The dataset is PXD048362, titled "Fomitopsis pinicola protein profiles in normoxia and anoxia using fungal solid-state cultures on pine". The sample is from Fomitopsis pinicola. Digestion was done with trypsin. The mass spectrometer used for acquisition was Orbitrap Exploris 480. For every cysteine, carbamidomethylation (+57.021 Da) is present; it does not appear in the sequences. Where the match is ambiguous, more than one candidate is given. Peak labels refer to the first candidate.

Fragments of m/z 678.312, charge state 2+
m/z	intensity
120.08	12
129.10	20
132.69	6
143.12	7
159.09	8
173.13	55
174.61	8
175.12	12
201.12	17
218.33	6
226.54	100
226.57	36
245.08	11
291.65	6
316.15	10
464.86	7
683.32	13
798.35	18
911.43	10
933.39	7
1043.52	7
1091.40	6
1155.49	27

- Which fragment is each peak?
  175.12: y(1) +R, 683.32: y(5), 798.35: y(6) +D, 911.43: y(7) +L, 1155.49: y(9) +DE, 201.12: b(2) +TV, 316.15: b(3) +D, 173.13: a(2), 120.08: immonium F

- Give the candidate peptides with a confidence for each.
  TVDELDTMFER (near certain, 99%)

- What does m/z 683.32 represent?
  m/z 683.32 corresponds to y(5), i.e. the last 5 residues (TMFER), charge 1+.